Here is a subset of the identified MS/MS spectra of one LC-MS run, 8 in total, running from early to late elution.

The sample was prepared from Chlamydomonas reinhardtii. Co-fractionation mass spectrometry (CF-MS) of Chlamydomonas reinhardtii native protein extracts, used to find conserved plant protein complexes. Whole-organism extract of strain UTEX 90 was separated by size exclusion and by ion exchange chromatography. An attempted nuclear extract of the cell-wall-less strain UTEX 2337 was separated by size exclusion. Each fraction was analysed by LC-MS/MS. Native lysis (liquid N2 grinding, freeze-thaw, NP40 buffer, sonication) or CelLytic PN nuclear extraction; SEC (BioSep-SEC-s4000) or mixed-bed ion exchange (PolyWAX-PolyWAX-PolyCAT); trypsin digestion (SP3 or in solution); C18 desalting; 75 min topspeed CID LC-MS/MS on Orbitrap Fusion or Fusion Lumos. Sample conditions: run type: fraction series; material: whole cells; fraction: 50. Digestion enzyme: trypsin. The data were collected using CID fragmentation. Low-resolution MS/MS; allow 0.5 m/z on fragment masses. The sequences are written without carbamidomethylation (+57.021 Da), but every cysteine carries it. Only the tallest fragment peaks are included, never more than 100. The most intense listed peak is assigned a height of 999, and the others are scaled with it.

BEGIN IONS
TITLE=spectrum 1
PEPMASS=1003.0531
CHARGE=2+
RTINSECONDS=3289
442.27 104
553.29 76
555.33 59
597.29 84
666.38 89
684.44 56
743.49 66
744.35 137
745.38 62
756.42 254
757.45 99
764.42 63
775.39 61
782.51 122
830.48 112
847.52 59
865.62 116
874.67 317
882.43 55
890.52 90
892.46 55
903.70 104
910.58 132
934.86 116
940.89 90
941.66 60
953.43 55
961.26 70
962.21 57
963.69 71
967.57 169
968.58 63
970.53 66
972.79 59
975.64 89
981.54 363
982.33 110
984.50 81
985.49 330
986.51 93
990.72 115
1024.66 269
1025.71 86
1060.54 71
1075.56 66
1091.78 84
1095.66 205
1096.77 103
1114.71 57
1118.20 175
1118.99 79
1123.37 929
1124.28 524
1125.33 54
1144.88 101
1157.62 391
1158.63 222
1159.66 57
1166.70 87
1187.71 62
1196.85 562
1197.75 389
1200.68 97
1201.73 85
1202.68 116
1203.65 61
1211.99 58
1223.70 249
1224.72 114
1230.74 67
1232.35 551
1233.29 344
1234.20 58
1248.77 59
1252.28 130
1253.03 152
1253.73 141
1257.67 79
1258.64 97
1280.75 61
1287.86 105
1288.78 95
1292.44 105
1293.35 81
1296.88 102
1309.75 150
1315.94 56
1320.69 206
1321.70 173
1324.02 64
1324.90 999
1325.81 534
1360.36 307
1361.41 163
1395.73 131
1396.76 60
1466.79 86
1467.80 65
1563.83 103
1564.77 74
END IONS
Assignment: WAPLAAATGAAGGGAGGLLGPLR - 99%
Mass error: +0.6 ppm; Share of listed intensity explained: 32%; Cleavages seen: 11 of 22; Precursor neutral mass: 2004.092 Da
Marked peaks: y4+ 442.27, y5+ 555.33, y11+ 967.57, y12+ 1024.66, y13+ 1095.66, y14+ 1166.70, y16+ 1324.90, y17+ 1395.73, y18+ 1466.79, y21++ 874.67, b11+ 981.54, b16+ 1280.75, b19+ 1563.83, b8-H2O+ 764.42, b10-H2O+ 892.46, b11-H2O+ 963.69, a10+ 882.43, a17+ 1309.75, b8+ or y8+ 782.51, y10+ or b10+ 910.58, y15+ or b15+ 1223.70, y11+ isotope 968.58, y12+ isotope 1025.71, y13+ isotope 1096.77, y16+ isotope 1325.81, y17+ isotope 1396.76, y18+ isotope 1467.80, b19+ isotope 1564.77

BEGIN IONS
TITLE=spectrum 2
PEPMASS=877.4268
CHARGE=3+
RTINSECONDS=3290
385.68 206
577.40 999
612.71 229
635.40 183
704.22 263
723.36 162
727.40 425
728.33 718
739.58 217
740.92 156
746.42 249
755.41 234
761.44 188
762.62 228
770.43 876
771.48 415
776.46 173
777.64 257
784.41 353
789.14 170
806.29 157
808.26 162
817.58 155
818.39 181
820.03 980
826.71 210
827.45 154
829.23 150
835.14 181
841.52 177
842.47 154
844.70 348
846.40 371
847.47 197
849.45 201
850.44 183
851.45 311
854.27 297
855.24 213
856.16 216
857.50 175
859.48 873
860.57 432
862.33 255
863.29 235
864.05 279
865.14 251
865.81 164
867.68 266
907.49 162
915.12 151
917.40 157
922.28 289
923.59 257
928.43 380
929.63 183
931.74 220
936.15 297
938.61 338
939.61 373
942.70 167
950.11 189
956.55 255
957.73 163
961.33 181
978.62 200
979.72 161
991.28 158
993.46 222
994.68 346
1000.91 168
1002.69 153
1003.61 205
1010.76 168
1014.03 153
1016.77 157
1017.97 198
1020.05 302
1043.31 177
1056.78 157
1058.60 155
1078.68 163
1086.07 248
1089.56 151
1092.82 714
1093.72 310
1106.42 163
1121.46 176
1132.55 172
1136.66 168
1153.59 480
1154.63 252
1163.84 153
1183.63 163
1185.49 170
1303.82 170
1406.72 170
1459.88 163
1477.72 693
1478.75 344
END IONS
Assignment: DGTMLLEFATANAAAPGAGSGPAGNVNR - 90%
Mass error: +1.2 ppm; Share of listed intensity explained: 21%; Cleavages seen: 9 of 27; Precursor neutral mass: 2629.259 Da
Marked peaks: y7+ 727.40, y8+ 784.41, y10+ 928.43, y13+ 1153.59, y13++ 577.40, y17++ 740.92, y18++ 776.46, y21++ 936.15, b8+ 907.49, b14+ 1406.72, b15+ 1477.72, b15++ 739.58, b11-H2O+ 1132.55, b20-H2O++ 915.12, b22++ or y22++ 1000.91, y13+ isotope 1154.63, b15+ isotope 1478.75

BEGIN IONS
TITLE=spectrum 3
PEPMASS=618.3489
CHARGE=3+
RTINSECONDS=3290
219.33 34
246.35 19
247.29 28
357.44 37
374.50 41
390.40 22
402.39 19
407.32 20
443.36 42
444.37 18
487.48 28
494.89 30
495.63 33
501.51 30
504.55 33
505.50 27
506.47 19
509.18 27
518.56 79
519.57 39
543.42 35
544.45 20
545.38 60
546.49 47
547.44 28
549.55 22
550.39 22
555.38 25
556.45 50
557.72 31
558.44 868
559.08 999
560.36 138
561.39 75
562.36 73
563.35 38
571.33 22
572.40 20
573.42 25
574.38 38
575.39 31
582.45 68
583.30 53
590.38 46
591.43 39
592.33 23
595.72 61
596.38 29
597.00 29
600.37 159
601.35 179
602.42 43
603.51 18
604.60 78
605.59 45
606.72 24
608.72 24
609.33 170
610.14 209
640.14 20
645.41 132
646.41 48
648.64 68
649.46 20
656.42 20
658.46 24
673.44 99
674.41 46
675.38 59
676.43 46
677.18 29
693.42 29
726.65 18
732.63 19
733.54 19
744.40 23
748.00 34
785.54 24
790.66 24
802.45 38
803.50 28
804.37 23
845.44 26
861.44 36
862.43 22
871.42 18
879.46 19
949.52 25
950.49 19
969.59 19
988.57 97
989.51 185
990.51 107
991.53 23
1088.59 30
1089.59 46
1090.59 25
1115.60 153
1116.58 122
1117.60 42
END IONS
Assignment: VKFEIPFFTVSGVQVR - 99%
Mass error: +0.1 ppm; Share of listed intensity explained: 23%; Cleavages seen: 5 of 15; Precursor neutral mass: 1852.025 Da
Marked peaks: y5+ 558.44, y6+ 645.41, y7+ 744.40, y8+ 845.44, b7+ 861.44, b5-NH3+ 600.37, y11-H2O++ or y11-NH3++ 610.14, y6+ isotope 646.41, b7+ isotope 862.43

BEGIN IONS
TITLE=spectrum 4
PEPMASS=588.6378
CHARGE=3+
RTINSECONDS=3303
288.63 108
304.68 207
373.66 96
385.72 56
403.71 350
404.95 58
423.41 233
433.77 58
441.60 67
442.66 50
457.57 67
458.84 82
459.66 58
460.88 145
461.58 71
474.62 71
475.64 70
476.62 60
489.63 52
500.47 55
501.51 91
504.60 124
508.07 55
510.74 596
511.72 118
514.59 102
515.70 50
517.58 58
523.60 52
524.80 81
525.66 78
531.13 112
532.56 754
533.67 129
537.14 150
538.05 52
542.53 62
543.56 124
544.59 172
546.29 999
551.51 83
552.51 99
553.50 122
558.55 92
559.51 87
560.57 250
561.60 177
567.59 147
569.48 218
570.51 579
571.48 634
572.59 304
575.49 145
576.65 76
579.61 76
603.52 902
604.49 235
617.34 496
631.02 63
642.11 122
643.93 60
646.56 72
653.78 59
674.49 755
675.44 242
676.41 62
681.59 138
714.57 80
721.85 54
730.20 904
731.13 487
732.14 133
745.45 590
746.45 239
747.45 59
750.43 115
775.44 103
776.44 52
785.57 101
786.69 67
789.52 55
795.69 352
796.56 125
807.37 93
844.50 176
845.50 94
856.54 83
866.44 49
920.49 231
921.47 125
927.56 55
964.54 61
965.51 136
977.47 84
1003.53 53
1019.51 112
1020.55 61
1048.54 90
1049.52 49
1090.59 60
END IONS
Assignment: SSMPAIYGIVAAAEVER - 99%
Mass error: -0.5 ppm; Share of listed intensity explained: 44%; Cleavages seen: 8 of 16; Precursor neutral mass: 1762.892 Da
Marked peaks: y4+ 532.56, y5+ 603.52, y6+ 674.49, y7+ 745.45, y8+ 844.50, y10++ 508.07, y14++ 730.20, b7+ 750.43, b8+ 807.37, b9+ 920.49, b9++ 460.88, b10+ 1019.51, b10++ 510.74, b11+ 1090.59, b6-H2O+ 569.48, b8-H2O+ 789.52, b10-H2O++ 501.51, b11-H2O++ 537.14, y13++ or b14++ 681.59, y15++ or b16++ 795.69, y4+ isotope 533.67, y5+ isotope 604.49, y6+ isotope 675.44, y7+ isotope 746.45, y8+ isotope 845.50, b9+ isotope 921.47, b10+ isotope 1020.55

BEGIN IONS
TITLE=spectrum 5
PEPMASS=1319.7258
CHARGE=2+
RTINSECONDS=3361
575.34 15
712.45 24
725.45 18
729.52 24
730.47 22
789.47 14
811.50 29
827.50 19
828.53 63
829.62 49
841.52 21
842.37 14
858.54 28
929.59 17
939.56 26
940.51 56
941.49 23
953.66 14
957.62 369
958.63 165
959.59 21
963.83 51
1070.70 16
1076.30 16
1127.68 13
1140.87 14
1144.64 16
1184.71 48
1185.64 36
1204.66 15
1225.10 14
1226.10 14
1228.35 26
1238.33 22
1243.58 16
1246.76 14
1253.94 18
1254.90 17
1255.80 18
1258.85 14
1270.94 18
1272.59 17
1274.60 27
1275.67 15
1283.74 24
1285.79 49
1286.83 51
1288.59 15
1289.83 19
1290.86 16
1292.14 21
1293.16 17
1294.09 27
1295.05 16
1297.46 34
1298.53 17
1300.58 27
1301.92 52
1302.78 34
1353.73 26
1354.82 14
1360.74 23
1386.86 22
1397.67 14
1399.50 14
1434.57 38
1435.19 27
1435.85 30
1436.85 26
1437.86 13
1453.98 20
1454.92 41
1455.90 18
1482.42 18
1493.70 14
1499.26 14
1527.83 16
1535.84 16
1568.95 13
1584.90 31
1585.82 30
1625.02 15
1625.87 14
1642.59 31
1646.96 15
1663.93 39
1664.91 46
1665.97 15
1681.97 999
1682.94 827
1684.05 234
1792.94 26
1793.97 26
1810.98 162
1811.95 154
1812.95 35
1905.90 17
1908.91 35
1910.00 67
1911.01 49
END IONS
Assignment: VFLQLQVEPPTTTGGIPATIEAVEK - 99%
Mass error: +4.0 ppm; Share of listed intensity explained: 60%; Cleavages seen: 7 of 24; Precursor neutral mass: 2637.437 Da
Marked peaks: y12+ 1184.71, y13+ 1285.79, y14+ 1386.86, y16+ 1584.90, y17+ 1681.97, y17++ 841.52, y18+ 1810.98, y19+ 1910.00, b6+ 729.52, b7+ 828.53, b12+ 1353.73, b13+ 1454.92, y18-H2O+ 1792.94, b6-NH3+ 712.45, b7-NH3+ 811.50, y9+ or b8+ 957.62, y12+ isotope 1185.64, b12+ isotope 1354.82, b13+ isotope 1455.90, y16+ isotope 1585.82, y17+ isotope 1682.94, y18+ isotope 1811.95, y19+ isotope 1911.01

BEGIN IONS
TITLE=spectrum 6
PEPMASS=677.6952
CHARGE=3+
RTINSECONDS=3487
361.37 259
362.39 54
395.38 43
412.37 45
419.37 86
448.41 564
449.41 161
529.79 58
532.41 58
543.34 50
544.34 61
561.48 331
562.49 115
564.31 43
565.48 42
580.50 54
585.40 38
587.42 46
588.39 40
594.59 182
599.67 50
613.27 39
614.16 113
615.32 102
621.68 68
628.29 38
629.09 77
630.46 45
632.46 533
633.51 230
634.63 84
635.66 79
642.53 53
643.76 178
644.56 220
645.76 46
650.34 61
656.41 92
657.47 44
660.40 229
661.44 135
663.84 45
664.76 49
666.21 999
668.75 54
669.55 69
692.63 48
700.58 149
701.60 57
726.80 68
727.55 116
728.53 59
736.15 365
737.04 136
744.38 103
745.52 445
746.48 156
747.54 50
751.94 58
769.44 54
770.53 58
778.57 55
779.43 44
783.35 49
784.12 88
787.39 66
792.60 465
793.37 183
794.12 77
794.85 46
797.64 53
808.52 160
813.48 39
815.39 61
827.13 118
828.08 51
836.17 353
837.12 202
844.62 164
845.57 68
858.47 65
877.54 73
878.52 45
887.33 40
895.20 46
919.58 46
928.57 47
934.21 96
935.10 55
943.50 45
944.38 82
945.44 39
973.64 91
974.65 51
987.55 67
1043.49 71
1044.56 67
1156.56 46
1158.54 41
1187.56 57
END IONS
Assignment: DKPDMSLAEAEVLALSTLK - 99%
Mass error: +1.6 ppm; Share of listed intensity explained: 51%; Cleavages seen: 10 of 18; Precursor neutral mass: 2030.064 Da
Marked peaks: y3+ 361.37, y4+ 448.41, y5+ 561.48, y6+ 632.46, y7+ 745.52, y8+ 844.62, y9+ 973.64, b7+ 787.39, b8+ 858.47, b9+ 987.55, b10++ 529.79, b11+ 1187.56, b11++ 594.59, b12++ 643.76, b13++ 700.58, b14++ 736.15, b15++ 792.60, b16++ 836.17, y12-H2O++ 614.16, b6-H2O+ 656.41, b7-H2O+ 769.44, b16-H2O++ 827.13, b18-H2O++ 934.21, y7-H2O+ or b14-NH3++ 727.55, y3+ isotope 362.39, y4+ isotope 449.41, y5+ isotope 562.49, y6+ isotope 633.51, b6-H2O+ isotope 657.47, y7+ isotope 746.48, y8+ isotope 845.57, y9+ isotope 974.65

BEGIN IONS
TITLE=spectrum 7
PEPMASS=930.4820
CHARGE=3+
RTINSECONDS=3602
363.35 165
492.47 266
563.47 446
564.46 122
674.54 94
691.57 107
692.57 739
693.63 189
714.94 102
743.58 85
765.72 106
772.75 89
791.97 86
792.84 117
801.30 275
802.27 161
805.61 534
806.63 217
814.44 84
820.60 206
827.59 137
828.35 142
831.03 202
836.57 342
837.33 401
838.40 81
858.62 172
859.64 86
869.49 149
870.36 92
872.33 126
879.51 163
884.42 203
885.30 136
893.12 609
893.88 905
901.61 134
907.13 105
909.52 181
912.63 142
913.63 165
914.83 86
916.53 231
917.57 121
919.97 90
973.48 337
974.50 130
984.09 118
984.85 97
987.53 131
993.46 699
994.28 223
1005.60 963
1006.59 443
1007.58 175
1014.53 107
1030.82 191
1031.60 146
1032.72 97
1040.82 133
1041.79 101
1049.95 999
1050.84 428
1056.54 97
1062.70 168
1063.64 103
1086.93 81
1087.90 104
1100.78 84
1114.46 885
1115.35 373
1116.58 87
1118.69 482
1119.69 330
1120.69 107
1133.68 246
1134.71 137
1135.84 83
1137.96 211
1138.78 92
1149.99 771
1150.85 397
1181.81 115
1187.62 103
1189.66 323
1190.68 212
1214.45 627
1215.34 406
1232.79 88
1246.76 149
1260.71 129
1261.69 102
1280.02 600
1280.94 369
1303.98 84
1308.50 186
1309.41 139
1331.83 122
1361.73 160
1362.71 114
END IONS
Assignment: KALDSETLDKDVLTAALAELEAEMGR - 99%
Mass error: +2.8 ppm; Share of listed intensity explained: 57%; Cleavages seen: 15 of 25; Precursor neutral mass: 2788.424 Da
Marked peaks: y3+ 363.35, y4+ 492.47, y5+ 563.47, y6+ 692.57, y7+ 805.61, y9+ 1005.60, y10+ 1118.69, y11+ 1189.66, y12+ 1260.71, y13+ 1361.73, y22++ 1181.81, b8+ 858.62, b9+ 973.48, b13++ 714.94, b14++ 765.72, b15++ 801.30, b16++ 836.57, b17++ 893.12, b19++ 993.46, b20++ 1049.95, b21++ 1114.46, b22++ 1149.99, b23++ 1214.45, b24++ 1280.02, b25++ 1308.50, y8-H2O+ 916.53, y9-H2O+ 987.53, y5+ isotope 564.46, y6+ isotope 693.63, y7+ isotope 806.63, b8+ isotope 859.64, y8-H2O+ isotope 917.57, b9+ isotope 974.50, y9+ isotope 1006.59, y10+ isotope 1119.69, y11+ isotope 1190.68, y12+ isotope 1261.69, y13+ isotope 1362.71

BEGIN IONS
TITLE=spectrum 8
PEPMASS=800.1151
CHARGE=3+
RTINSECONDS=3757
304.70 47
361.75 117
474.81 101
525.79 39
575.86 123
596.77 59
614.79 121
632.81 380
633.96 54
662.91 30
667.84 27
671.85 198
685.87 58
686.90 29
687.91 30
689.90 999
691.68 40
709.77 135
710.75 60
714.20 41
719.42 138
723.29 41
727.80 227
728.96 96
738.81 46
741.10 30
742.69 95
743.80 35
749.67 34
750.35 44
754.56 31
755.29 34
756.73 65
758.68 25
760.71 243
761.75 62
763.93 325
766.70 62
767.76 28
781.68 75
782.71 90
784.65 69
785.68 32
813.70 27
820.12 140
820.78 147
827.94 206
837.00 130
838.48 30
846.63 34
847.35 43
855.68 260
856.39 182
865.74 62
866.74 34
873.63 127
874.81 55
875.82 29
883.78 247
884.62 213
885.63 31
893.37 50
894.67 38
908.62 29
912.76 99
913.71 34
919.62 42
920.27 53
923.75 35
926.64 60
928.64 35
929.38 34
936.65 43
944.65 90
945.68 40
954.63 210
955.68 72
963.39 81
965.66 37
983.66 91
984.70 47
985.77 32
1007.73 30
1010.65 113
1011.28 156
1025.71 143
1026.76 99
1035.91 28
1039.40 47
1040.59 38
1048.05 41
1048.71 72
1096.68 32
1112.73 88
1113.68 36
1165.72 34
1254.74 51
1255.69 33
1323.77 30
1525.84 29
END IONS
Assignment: AGSLTLALGVAASAASLALAGGTIGER - 99%
Mass error: +0.3 ppm; Share of listed intensity explained: 46%; Cleavages seen: 14 of 26; Precursor neutral mass: 2397.323 Da
Marked peaks: y6+ 632.81, y8+ 760.71, y9+ 873.63, y10+ 944.65, y16++ 723.29, y17++ 758.68, y20++ 893.37, y23++ 1035.91, b7+ 614.79, b8+ 727.80, b9+ 784.65, b10+ 883.78, b12+ 1025.71, b16++ 671.85, b18++ 763.93, b19++ 820.12, b22++ 912.76, b23++ 963.39, y8-H2O+ 742.69, y19-H2O++ 827.94, b8-H2O+ 709.77, b9-H2O+ 766.70, b10-H2O+ 865.74, b20++ or y9-H2O+ 855.68, b13+ or b26++ 1112.73, y6+ isotope 633.96, b8-H2O+ isotope 710.75, b8+ isotope 728.96, y8-H2O+ isotope 743.80, y8+ isotope 761.75, b9-H2O+ isotope 767.76, b9+ isotope 785.68, b10-H2O+ isotope 866.74, y9+ isotope 874.81, y10+ isotope 945.68, b12+ isotope 1026.76